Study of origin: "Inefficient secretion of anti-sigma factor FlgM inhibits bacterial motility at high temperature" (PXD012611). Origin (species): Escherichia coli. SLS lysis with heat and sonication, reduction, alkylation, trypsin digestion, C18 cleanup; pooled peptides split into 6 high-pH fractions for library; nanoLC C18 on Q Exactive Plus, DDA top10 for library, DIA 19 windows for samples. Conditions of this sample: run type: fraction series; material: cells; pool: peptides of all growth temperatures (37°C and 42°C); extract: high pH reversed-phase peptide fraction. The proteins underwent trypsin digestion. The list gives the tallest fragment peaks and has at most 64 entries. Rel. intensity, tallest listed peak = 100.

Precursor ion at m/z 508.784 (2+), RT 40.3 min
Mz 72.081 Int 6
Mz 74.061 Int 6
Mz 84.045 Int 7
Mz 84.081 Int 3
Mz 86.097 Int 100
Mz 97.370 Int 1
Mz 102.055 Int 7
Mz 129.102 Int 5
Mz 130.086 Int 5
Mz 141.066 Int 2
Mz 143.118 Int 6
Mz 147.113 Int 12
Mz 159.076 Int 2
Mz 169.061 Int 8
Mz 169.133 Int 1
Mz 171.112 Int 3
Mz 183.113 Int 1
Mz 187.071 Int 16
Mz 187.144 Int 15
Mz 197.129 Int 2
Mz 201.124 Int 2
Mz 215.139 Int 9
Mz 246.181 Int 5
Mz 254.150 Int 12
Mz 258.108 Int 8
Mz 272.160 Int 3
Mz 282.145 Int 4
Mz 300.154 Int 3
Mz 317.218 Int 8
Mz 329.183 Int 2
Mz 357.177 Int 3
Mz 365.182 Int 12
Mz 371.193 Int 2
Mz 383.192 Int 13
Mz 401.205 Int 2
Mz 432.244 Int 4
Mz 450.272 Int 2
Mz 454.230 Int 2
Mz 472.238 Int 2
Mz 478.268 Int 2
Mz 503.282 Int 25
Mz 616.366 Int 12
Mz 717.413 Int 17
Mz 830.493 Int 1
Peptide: EGITIADAVK
Reliability: very high
Modifications: none | Monoisotopic mass: 1015.5550 Da | Bonds covered: 8 of 9 | Protein match: Phosphoribosylformylglycinamidine synthase (purL, Q8XA46) | Organism: Escherichia coli | Order not shown by the fragments: E1-G2
Peaks accounted for:
- y1, 147.113
- y2, 246.181
- y3, 317.218
- y4, 432.244
- y5, 503.282
- y6, 616.366
- y7, 717.413
- y8, 830.493
- b2, 187.071
- b3, 300.154
- b4, 401.205
- y1-H2O, 129.102
- y1-NH3, 130.086
- b2-H2O, 169.061
- b3-H2O, 282.145
- b4-H2O, 383.192
- a1, 102.055
- a2, 159.076
- a3, 272.160
- int(GI-CO), 143.118
- int(GI), 171.112
- int(IT-CO), 187.144
- int(IT-H2O), 197.129
- int(IT), 215.139
- int(ADA), 258.108
- int(ADAV), 357.177
- int(IADA), 371.193
- imm V, 72.081
- imm T, 74.061
- imm E-H2O, 84.045
- imm K-NH3, 84.081
- imm L/I, 86.097